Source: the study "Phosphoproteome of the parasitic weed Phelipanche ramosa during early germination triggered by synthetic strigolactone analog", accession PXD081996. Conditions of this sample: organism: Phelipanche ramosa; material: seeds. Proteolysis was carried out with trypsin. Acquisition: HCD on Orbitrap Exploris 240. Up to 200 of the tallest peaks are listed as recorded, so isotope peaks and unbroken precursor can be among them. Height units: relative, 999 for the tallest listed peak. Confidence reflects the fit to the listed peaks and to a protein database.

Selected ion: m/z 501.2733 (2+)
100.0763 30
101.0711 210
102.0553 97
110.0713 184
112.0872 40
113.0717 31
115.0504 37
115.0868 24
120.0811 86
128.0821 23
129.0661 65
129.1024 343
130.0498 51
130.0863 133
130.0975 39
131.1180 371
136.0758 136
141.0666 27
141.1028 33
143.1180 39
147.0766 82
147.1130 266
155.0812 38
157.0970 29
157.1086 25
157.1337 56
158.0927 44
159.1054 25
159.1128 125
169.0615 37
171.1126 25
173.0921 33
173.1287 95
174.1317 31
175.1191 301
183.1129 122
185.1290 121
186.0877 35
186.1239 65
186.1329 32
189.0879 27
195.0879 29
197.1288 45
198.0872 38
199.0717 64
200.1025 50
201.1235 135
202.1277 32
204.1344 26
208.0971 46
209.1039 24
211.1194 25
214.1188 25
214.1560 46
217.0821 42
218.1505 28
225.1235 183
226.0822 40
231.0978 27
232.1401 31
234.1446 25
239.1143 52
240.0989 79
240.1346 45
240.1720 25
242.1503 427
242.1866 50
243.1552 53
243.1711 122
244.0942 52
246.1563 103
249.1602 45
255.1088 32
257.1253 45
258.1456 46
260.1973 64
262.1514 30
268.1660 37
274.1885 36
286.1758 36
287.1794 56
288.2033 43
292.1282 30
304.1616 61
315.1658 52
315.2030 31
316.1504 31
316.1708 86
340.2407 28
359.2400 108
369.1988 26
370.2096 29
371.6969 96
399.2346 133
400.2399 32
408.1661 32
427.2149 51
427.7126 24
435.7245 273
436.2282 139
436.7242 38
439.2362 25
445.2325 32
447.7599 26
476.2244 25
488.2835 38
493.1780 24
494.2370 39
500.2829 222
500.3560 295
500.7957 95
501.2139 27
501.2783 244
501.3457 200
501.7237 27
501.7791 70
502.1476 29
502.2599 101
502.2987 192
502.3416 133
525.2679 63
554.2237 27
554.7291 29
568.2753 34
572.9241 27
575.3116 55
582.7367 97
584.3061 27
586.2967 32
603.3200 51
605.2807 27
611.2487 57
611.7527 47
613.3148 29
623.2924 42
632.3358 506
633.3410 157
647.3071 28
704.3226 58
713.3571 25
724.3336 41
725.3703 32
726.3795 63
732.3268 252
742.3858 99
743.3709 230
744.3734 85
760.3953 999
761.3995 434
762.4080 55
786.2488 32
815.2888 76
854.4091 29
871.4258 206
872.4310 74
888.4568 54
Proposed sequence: LQQGSELAR
Estimated probability: 99%
Modified residues: none | Explained intensity: 39% | Measured neutral mass: 1000.532 Da
Annotation: 101.0711 (Imm-Q); 102.0553 (Imm-E); 112.0872 (Imm-R-NH3); 157.1086 (y1-H2O+); 158.0927 (y1-NH3+); 175.1191 (y1+); 214.1560 (a2+); 225.1235 (b2-NH3+); 242.1503 (b2+); 243.1552 (b2+ iso1); 246.1563 (y2+); 359.2400 (y3+); 370.2096 (b3+); 371.6969 (y7-H2O++); 435.7245 (y8-H2O++); 436.2282 (y8-H2O++ iso1); 488.2835 (y4+); 575.3116 (y5+); 632.3358 (y6+); 633.3410 (y6+ iso1); 742.3858 (y7-H2O+); 743.3709 (y7-NH3+); 744.3734 (y7-NH3+ iso1); 760.3953 (y7+); 761.3995 (y7+ iso1); 762.4080 (y7+ iso2); 871.4258 (y8-NH3+); 872.4310 (y8-NH3+ iso1); 888.4568 (y8+)